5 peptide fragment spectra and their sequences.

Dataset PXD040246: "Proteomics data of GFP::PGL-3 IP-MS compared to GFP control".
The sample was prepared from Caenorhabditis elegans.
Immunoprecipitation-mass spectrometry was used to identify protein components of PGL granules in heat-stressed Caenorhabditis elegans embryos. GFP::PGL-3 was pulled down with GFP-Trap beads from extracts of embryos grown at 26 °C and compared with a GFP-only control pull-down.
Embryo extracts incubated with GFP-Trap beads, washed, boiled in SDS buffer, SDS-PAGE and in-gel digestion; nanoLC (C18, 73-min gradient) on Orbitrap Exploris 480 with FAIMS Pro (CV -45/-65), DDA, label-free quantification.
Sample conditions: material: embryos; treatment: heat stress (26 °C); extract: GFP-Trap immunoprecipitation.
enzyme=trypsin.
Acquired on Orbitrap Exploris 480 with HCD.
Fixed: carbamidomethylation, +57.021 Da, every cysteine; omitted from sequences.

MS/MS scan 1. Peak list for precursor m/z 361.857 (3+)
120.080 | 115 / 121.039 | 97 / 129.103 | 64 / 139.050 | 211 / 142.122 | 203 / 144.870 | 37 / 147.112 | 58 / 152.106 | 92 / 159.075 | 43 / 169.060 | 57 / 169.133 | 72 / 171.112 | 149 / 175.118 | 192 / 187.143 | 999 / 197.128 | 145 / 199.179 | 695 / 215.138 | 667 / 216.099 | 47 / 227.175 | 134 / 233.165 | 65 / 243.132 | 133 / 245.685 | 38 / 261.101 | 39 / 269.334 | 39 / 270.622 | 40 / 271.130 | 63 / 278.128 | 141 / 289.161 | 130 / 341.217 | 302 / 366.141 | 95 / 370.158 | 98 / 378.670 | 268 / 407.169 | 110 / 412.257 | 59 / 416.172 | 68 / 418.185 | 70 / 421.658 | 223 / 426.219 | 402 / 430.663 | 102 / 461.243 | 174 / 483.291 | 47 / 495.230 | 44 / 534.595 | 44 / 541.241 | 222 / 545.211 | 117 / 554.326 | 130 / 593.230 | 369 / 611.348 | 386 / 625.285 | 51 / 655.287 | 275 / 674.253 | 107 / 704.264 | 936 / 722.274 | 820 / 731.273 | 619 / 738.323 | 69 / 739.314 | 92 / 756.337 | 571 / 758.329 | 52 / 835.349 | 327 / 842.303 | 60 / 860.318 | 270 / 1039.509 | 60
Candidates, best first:
#1 LTITNDHNR	99%
Explained intensity: 34%
Species: Caenorhabditis elegans
Explained peaks:
120.080 | 115 ? / 121.039 | 97 ? / 129.103 | 64 ? / 139.050 | 211 ? / 142.122 | 203 ? / 144.870 | 37 ? / 147.112 | 58 ? / 152.106 | 92 ? / 159.075 | 43 ? / 169.060 | 57 ? / 169.133 | 72 ? / 171.112 | 149 ? / 175.118 | 192 y1 / 187.143 | 999 a2 / 197.128 | 145 b2-H2O / 199.179 | 695 ? / 215.138 | 667 b2 / 216.099 | 47 ? / 227.175 | 134 ? / 233.165 | 65 ? / 243.132 | 133 ? / 245.685 | 38 ? / 261.101 | 39 ? / 269.334 | 39 ? / 270.622 | 40 ? / 271.130 | 63 y4++ / 278.128 | 141 ? / 289.161 | 130 y2 / 341.217 | 302 ? / 366.141 | 95 ? / 370.158 | 98 y6-NH3++ / 378.670 | 268 y6++ / 407.169 | 110 ? / 412.257 | 59 ? / 416.172 | 68 ? / 418.185 | 70 ? / 421.658 | 223 ? / 426.219 | 402 y3 / 430.663 | 102 ? / 461.243 | 174 ? / 483.291 | 47 ? / 495.230 | 44 ? / 534.595 | 44 ? / 541.241 | 222 y4 / 545.211 | 117 ? / 554.326 | 130 ? / 593.230 | 369 ? / 611.348 | 386 ? / 625.285 | 51 ? / 655.287 | 275 y5 / 674.253 | 107 ? / 704.264 | 936 ? / 722.274 | 820 ? / 731.273 | 619 ? / 738.323 | 69 y6-H2O / 739.314 | 92 y6-NH3 / 756.337 | 571 y6 / 758.329 | 52 ? / 835.349 | 327 ? / 842.303 | 60 ? / 860.318 | 270 ? / 1039.509 | 60 ?

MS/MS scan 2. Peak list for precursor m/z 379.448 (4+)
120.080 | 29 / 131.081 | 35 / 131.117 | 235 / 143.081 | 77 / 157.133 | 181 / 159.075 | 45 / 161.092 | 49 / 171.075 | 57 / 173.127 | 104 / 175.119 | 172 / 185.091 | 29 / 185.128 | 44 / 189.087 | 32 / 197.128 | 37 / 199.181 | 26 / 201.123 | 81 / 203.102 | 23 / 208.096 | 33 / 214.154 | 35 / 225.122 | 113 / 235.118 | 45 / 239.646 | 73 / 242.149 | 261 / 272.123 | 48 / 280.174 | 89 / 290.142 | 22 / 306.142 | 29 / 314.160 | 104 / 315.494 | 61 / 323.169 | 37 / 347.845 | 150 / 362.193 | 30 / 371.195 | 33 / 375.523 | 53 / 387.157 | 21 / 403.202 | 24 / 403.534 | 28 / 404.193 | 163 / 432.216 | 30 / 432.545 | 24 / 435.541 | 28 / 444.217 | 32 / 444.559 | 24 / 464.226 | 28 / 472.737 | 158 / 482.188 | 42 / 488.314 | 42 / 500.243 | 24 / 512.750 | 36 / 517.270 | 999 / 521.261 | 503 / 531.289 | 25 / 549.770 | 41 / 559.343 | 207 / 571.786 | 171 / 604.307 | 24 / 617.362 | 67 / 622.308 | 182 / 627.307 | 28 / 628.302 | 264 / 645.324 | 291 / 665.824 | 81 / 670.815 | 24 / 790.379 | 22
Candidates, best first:
#1 LASTTPHAEEFRR	99%
Explained intensity: 32%
Species: Caenorhabditis elegans
Explained peaks:
120.080 | 29 F immonium / 131.081 | 35 ? / 131.117 | 235 ? / 143.081 | 77 ? / 157.133 | 181 a2 / 159.075 | 45 ? / 161.092 | 49 ? / 171.075 | 57 ? / 173.127 | 104 ? / 175.119 | 172 y1 / 185.091 | 29 ? / 185.128 | 44 b2 / 189.087 | 32 ? / 197.128 | 37 ? / 199.181 | 26 ? / 201.123 | 81 ? / 203.102 | 23 ? / 208.096 | 33 ? / 214.154 | 35 ? / 225.122 | 113 ? / 235.118 | 45 ? / 239.646 | 73 y3++ / 242.149 | 261 ? / 272.123 | 48 ? / 280.174 | 89 ? / 290.142 | 22 ? / 306.142 | 29 ? / 314.160 | 104 ? / 315.494 | 61 y7+++ / 323.169 | 37 ? / 347.845 | 150 y8+++ / 362.193 | 30 ? / 371.195 | 33 ? / 375.523 | 53 ? / 387.157 | 21 ? / 403.202 | 24 ? / 403.534 | 28 ? / 404.193 | 163 ? / 432.216 | 30 ? / 432.545 | 24 ? / 435.541 | 28 ? / 444.217 | 32 y11+++ / 444.559 | 24 ? / 464.226 | 28 y7-NH3++ / 472.737 | 158 y7++ / 482.188 | 42 ? / 488.314 | 42 ? / 500.243 | 24 ? / 512.750 | 36 y8-NH3++ / 517.270 | 999 ? / 521.261 | 503 y8++ / 531.289 | 25 ? / 549.770 | 41 ? / 559.343 | 207 ? / 571.786 | 171 y9++ / 604.307 | 24 ? / 617.362 | 67 ? / 622.308 | 182 y10++ / 627.307 | 28 ? / 628.302 | 264 ? / 645.324 | 291 ? / 665.824 | 81 y11++ / 670.815 | 24 ? / 790.379 | 22 y6-NH3

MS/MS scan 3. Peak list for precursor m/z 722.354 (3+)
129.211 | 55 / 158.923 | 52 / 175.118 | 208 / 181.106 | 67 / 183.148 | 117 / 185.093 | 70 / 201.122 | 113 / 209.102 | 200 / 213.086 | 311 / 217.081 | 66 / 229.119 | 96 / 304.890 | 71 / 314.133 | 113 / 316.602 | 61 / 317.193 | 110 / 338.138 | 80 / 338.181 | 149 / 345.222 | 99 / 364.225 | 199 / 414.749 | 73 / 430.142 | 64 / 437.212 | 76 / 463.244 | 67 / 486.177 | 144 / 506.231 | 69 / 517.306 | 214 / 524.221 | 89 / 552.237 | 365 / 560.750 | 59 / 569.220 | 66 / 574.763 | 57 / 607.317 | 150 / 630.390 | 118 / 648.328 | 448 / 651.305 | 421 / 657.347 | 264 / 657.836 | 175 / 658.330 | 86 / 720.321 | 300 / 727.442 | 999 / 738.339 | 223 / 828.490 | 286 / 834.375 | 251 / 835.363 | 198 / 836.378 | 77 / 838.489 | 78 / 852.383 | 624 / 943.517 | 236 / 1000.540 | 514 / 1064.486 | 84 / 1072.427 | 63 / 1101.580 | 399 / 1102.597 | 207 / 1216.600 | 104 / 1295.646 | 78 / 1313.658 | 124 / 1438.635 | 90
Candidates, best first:
#1 HAEVDVSNPDTGDTPLSLAAR	99%
Explained intensity: 76%
Species: Caenorhabditis elegans
Explained peaks:
129.211 | 55 ? / 158.923 | 52 ? / 175.118 | 208 y1 / 181.106 | 67 a2 / 183.148 | 117 ? / 185.093 | 70 PD-CO internal / 201.122 | 113 LS internal / 209.102 | 200 b2 / 213.086 | 311 PD internal / 217.081 | 66 DT internal / 229.119 | 96 EV internal / 304.890 | 71 ? / 314.133 | 113 PDT internal / 316.602 | 61 ? / 317.193 | 110 y3 / 338.138 | 80 ? / 338.181 | 149 ? / 345.222 | 99 ? / 364.225 | 199 y7++ / 414.749 | 73 y8++ / 430.142 | 64 ? / 437.212 | 76 b4 / 463.244 | 67 ? / 486.177 | 144 ? / 506.231 | 69 ? / 517.306 | 214 y5 / 524.221 | 89 b10-NH3++ / 552.237 | 365 b5 / 560.750 | 59 ? / 569.220 | 66 ? / 574.763 | 57 ? / 607.317 | 150 ? / 630.390 | 118 y6 / 648.328 | 448 y13-H2O++ / 651.305 | 421 b6 / 657.347 | 264 ? / 657.836 | 175 ? / 658.330 | 86 ? / 720.321 | 300 b7-H2O / 727.442 | 999 y7 / 738.339 | 223 b7 / 828.490 | 286 y8 / 834.375 | 251 b8-H2O / 835.363 | 198 b8-NH3 / 836.378 | 77 ? / 838.489 | 78 ? / 852.383 | 624 b8 / 943.517 | 236 y9 / 1000.540 | 514 y10 / 1064.486 | 84 ? / 1072.427 | 63 ? / 1101.580 | 399 y11 / 1102.597 | 207 ? / 1216.600 | 104 y12 / 1295.646 | 78 y13-H2O / 1313.658 | 124 y13 / 1438.635 | 90 ?

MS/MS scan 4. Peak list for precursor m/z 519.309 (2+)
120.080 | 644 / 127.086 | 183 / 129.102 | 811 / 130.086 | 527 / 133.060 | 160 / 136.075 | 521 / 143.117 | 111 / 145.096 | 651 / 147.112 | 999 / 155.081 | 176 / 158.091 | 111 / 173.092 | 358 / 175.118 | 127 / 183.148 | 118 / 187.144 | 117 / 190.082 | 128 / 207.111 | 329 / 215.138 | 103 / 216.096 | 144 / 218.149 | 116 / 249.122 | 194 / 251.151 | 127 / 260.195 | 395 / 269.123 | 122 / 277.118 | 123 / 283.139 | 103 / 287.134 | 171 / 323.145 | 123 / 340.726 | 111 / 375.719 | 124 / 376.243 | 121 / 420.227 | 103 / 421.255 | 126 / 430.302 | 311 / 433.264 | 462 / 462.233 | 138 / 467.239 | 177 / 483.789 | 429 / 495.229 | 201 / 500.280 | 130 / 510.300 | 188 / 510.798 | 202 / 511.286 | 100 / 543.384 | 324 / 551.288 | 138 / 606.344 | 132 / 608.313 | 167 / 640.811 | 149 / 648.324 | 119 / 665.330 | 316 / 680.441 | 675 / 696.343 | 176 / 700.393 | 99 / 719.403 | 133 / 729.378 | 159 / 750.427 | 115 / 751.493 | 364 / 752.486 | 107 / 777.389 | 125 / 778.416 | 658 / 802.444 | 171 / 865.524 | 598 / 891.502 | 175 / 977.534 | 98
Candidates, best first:
#1 ATNAHLGILK	99%
Explained intensity: 62%
Species: Caenorhabditis elegans
Explained peaks:
120.080 | 644 ? / 127.086 | 183 ? / 129.102 | 811 y1-H2O / 130.086 | 527 y1-NH3 / 133.060 | 160 ? / 136.075 | 521 ? / 143.117 | 111 ? / 145.096 | 651 a2 / 147.112 | 999 y1 / 155.081 | 176 b2-H2O / 158.091 | 111 ? / 173.092 | 358 b2 / 175.118 | 127 ? / 183.148 | 118 ? / 187.144 | 117 ? / 190.082 | 128 ? / 207.111 | 329 ? / 215.138 | 103 ? / 216.096 | 144 TN internal / 218.149 | 116 ? / 249.122 | 194 ? / 251.151 | 127 HL internal / 260.195 | 395 y2 / 269.123 | 122 b3-H2O / 277.118 | 123 ? / 283.139 | 103 ? / 287.134 | 171 b3 / 323.145 | 123 NAH internal / 340.726 | 111 y6++ / 375.719 | 124 ? / 376.243 | 121 y7++ / 420.227 | 103 ? / 421.255 | 126 HLGI internal / 430.302 | 311 y4 / 433.264 | 462 y8++ / 462.233 | 138 ? / 467.239 | 177 ? / 483.789 | 429 y9++ / 495.229 | 201 b5 / 500.280 | 130 ? / 510.300 | 188 precursor-H2O++ / 510.798 | 202 precursor-NH3++ / 511.286 | 100 ? / 543.384 | 324 y5 / 551.288 | 138 ? / 606.344 | 132 ? / 608.313 | 167 b6 / 640.811 | 149 ? / 648.324 | 119 ? / 665.330 | 316 b7 / 680.441 | 675 y6 / 696.343 | 176 ? / 700.393 | 99 ? / 719.403 | 133 ? / 729.378 | 159 ? / 750.427 | 115 a8 / 751.493 | 364 ? / 752.486 | 107 ? / 777.389 | 125 ? / 778.416 | 658 b8 / 802.444 | 171 ? / 865.524 | 598 y8 / 891.502 | 175 b9 / 977.534 | 98 ?

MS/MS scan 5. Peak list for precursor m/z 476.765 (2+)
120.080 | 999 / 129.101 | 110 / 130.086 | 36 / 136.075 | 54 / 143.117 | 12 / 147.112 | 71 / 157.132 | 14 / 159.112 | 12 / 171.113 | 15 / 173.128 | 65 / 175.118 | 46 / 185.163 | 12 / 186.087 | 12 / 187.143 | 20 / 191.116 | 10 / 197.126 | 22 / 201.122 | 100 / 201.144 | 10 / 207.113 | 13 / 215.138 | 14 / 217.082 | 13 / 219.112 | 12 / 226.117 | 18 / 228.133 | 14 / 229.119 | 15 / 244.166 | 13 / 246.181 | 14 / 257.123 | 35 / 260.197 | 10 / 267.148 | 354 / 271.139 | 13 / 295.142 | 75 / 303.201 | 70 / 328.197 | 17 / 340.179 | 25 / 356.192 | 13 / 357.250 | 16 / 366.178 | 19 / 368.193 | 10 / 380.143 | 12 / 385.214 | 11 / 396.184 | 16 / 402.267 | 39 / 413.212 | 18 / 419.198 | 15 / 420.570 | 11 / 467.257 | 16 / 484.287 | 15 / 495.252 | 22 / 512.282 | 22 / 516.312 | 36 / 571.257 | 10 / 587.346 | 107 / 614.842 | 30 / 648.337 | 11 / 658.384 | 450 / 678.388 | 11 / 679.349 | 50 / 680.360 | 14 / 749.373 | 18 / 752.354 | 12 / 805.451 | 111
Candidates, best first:
#1 FFAANVGVK	99%
Explained intensity: 75%
Species: Caenorhabditis elegans
Explained peaks:
120.080 | 999 F immonium / 129.101 | 110 y1-H2O / 130.086 | 36 y1-NH3 / 136.075 | 54 ? / 143.117 | 12 ? / 147.112 | 71 y1 / 157.132 | 14 ? / 159.112 | 12 ? / 171.113 | 15 ? / 173.128 | 65 ? / 175.118 | 46 ? / 185.163 | 12 ? / 186.087 | 12 AN internal / 187.143 | 20 ? / 191.116 | 10 FA-CO internal / 197.126 | 22 ? / 201.122 | 100 ? / 201.144 | 10 ? / 207.113 | 13 ? / 215.138 | 14 ? / 217.082 | 13 ? / 219.112 | 12 FA internal / 226.117 | 18 ? / 228.133 | 14 ? / 229.119 | 15 ? / 244.166 | 13 ? / 246.181 | 14 y2 / 257.123 | 35 AAN internal / 260.197 | 10 ? / 267.148 | 354 a2 / 271.139 | 13 NVG internal / 295.142 | 75 b2 / 303.201 | 70 y3 / 328.197 | 17 ? / 340.179 | 25 ? / 356.192 | 13 AANV internal / 357.250 | 16 ? / 366.178 | 19 b3 / 368.193 | 10 ? / 380.143 | 12 ? / 385.214 | 11 ? / 396.184 | 16 ? / 402.267 | 39 y4 / 413.212 | 18 ? / 419.198 | 15 ? / 420.570 | 11 ? / 467.257 | 16 ? / 484.287 | 15 ? / 495.252 | 22 ? / 512.282 | 22 ? / 516.312 | 36 y5 / 571.257 | 10 ? / 587.346 | 107 y6 / 614.842 | 30 ? / 648.337 | 11 ? / 658.384 | 450 y7 / 678.388 | 11 ? / 679.349 | 50 ? / 680.360 | 14 ? / 749.373 | 18 ? / 752.354 | 12 ? / 805.451 | 111 y8